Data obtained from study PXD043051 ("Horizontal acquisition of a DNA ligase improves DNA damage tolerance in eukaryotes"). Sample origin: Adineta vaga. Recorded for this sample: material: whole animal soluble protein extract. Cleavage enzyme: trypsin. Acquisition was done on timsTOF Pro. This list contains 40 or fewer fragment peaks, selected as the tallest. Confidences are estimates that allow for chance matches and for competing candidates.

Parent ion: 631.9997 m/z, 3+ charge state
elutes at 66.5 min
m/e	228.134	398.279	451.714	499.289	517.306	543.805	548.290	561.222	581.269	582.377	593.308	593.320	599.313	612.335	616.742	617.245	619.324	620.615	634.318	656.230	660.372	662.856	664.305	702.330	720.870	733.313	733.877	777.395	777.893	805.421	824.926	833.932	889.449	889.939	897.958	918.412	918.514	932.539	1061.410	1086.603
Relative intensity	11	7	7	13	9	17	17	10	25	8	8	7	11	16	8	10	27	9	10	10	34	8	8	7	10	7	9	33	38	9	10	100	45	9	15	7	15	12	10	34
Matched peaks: 548.290 [y4], 619.324 [y5 +A], 805.421 [y7 +SV], 918.514 [y8 +L], 1086.603 [y10 +PA], 543.805 [y10^2], 612.335 [y11^2 +H], 662.856 [y12^2 +T], 777.395 [y14^2 +ND], 833.932 [y15^2 +L], 897.958 [y16^2 +Q], 228.134 [b2 +VQ], 824.926 [y15-H2O^2], 889.449 [y16-NH3^2], 777.893 [y14^2+i]
What it could be: {"VQLNDTHPALSVAELMR": "99%"}
Molecular formula: C81H136N24O26S
Monoisotopic mass: 1892.9778 Da
Error: -0.3 ppm
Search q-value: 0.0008
Observed mass: 1892.977 Da
Termini: one end was not made by the enzyme
Order not fixed by the main ion series: N4-D5, P8-A9, S11-V12, E14-R17